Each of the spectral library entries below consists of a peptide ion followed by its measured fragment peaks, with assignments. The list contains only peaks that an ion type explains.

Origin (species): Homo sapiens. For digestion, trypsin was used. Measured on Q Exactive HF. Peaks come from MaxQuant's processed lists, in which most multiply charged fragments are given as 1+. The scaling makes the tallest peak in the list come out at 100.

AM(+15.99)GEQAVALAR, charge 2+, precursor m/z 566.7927
155.08 <17%> = b2-CH4SO; 158.09 <2%> = y1-NH3; 159.08 <1%> = int. GE-CO; 171.11 <1%> = int. AV; 175.12 <14%> = y1; 185.13 <1%> = int. AL; 187.07 <3%> = int. GE; 200.10 <2%> = int. QA
205.06 <4%> = int. M(+15.99)G; 212.10 <6%> = b3-CH4SO; 219.08 <21%> = b2; 229.13 <4%> = y2-NH3; 242.15 <2%> = int. AVA; 246.16 <8%> = y2; 276.10 <7%> = b3; 315.13 <3%> = int. GEQ
334.10 <5%> = int. M(+15.99)GE; 341.14 <4%> = b4-CH4SO; 342.21 <2%> = y3-NH3; 359.24 <7%> = y3; 377.15 <2%> = a4; 386.17 <3%> = int. GEQA; 405.14 <3%> = b4; 413.25 <2%> = y4-NH3
430.28 <26%> = y4; 469.20 <2%> = b5-CH4SO; 529.35 <26%> = y5; 533.20 <1%> = b5; 540.24 <3%> = b6-CH4SO; 600.38 <36%> = y6; 711.42 <8%> = y7-NH3; 728.44 <41%> = y7
857.48 <9%> = y8; 896.49 <3%> = y9-H2O; 897.48 <6%> = y9-NH3; 914.50 <100%> = y9
How sure: high, 99%

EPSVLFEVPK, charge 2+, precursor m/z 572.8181
147.11 <28%> = y1; 199.11 <7%> = a2; 209.09 <22%> = b2-H2O; 226.15 <13%> = y2-H2O; 244.17 <100%> = y2; 296.12 <10%> = b3-H2O; 300.19 <9%> = int. SVL; 343.24 <14%> = y3
390.20 <18%> = int. LFE; 395.19 <23%> = b4-H2O; 472.28 <9%> = y4; 489.27 <8%> = int. VLFE; 508.28 <7%> = b5-H2O; 619.34 <28%> = y5; 732.43 <32%> = y6; 900.51 <17%> = y8-H2O
How sure: high, 99%